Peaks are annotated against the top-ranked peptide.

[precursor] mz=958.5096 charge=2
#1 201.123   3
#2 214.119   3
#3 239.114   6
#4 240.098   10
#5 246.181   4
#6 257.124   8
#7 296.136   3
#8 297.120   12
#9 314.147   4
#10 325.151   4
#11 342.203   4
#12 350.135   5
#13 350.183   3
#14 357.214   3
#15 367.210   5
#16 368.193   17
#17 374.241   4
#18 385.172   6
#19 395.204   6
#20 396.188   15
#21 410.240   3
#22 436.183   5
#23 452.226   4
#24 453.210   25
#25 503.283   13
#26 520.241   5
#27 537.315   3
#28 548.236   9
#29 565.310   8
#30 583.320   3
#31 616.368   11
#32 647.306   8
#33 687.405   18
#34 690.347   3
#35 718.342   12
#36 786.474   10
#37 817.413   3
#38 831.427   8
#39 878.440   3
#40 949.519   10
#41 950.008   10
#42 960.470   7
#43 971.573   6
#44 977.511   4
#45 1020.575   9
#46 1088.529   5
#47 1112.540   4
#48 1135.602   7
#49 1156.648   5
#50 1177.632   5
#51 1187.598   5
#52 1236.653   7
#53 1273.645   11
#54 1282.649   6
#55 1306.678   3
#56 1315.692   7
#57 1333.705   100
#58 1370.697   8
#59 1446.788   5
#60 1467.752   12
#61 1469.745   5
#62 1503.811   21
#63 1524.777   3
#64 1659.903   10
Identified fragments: {"int GVG": 214.119, "b2-H2O": 239.114, "b2-NH3": 240.098, "y2": 246.181, "b2": 257.124, "b3-H2O": 296.136, "b3-NH3": 297.120, "b3": 314.147, "int DAY": 350.135, "y3-NH3": 357.214, "y3": 374.241, "int PTDA": 385.172, "b4-H2O": 395.204, "b4-NH3": 396.188, "b5-H2O": 452.226, "b5-NH3": 453.210, "y4": 503.283, "int PTDAY": 548.236, "b6-H2O": 565.310, "b6": 583.320, "y5": 616.368, "int PTDAYV": 647.306, "y6": 687.405, "y7": 786.474, "b9-H2O": 878.440, "y9": 1020.575, "b11-H2O": 1112.540, "y10": 1135.602, "y11": 1236.653, "b13-H2O": 1282.649, "y12-H2O": 1315.692, "y12": 1333.705, "y13": 1446.788, "y14": 1503.811, "b15-H2O": 1524.777, "y16": 1659.903}
Sequences that fit:
  QQGVGLPTDAYVAIEQVK (very strong, 99%)
Molecular formula: C85H138N22O28 | Protein match: 26S proteasome regulatory subunit RPN8 (RPN8, Q08723) | Position in protein: 127-144 | Organism: Saccharomyces cerevisiae | Precursor neutral mass: 1915.005 Da

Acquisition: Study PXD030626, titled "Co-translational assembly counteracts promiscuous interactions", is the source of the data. The sample analysed here came from Saccharomyces cerevisiae. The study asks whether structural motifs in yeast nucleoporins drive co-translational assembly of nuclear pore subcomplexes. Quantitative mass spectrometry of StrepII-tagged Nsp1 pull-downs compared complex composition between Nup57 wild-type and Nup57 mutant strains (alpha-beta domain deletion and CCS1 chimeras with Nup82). The sample: material: affinity pull-down eluate. Cleaved with trypsin. MS used: Orbitrap Fusion Lumos. Fragment peaks have been charge-reduced to 1+ wherever their charge could be determined.